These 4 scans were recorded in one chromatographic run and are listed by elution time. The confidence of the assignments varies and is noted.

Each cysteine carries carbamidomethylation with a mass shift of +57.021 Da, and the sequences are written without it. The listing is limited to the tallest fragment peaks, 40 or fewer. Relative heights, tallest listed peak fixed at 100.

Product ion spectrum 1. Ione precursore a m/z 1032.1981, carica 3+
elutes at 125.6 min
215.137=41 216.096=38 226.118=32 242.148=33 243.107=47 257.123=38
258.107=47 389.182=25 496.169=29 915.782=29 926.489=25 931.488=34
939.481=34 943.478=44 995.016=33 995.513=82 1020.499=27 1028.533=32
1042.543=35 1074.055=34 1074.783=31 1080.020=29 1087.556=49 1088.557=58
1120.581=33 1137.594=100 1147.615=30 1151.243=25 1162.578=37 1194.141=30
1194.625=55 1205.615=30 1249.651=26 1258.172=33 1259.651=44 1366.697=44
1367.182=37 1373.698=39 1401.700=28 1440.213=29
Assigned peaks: none
Top candidate: no confident match

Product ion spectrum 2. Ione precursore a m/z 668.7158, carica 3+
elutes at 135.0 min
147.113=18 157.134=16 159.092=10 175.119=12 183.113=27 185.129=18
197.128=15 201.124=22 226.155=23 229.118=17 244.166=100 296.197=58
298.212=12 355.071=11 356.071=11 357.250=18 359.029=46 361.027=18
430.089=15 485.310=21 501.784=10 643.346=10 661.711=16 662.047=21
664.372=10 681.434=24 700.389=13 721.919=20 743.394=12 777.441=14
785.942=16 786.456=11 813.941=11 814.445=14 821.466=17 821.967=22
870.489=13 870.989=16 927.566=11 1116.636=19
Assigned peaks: y1 175.119, y13++ 821.967, b7-H2O 786.456
Top candidate: IFTNTKVK(ac)PQFQEILR
Est. probability: 30%
Competing matches: IFTNTK(ac)VKPQFQEILR 5%

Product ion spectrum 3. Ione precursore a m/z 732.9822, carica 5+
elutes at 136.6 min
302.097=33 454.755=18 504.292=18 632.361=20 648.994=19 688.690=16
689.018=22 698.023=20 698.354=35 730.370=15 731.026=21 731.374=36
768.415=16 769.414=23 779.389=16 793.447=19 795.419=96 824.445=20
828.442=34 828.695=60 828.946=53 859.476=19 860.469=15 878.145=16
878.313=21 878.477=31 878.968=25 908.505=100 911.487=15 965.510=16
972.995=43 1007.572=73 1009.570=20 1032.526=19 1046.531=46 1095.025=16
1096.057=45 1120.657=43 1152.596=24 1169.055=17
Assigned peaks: y5 632.361, y6 795.419, y7 908.505, y7++ 454.755, y8 1007.572, y8++ 504.292, y9 1120.657, y16++ 878.477, b3 302.097
Top candidate: DEGANAFFK(ac)GAWSNVLRGM(ox)GGAFVLVLYDEIKK
Est. probability: 60%

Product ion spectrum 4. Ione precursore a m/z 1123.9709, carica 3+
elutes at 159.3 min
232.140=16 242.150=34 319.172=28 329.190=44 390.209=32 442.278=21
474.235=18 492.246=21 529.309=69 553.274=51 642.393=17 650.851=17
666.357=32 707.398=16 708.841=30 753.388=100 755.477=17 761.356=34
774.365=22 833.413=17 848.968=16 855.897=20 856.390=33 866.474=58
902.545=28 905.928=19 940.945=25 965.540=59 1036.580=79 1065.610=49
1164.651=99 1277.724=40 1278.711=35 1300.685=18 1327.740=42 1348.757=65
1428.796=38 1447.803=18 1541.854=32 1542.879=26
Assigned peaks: none
Top candidate: unknown

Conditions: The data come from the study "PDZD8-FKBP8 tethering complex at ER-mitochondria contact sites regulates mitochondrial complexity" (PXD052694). The origin of the sample is Mus musculus. Proximity labeling with TurboID knocked into the endogenous Pdzd8 locus of mouse Neuro2a cells was used to identify proteins near PDZD8 at ER-mitochondria contact sites. Cells were labeled with biotin and biotinylated peptides were enriched and identified by LC-MS/MS. Biotin 50 µM 30 min labeling; SDS lysis, acetone precipitation, urea denaturation, reduction/alkylation, trypsin digestion, streptavidin bead enrichment of biotinylated peptides; nano-LC C18 120 min gradient, Q Exactive Plus, top-15 HCD DDA. The sample: strain: Neuro2a; material: cells; genotype: Pdzd8-V5-TurboID knock-in; treatment: biotin; dose: 50 µM; time: 30 min; medium: DMEM complete; extract: streptavidin-enriched biotinylated peptides. The protease here was trypsin.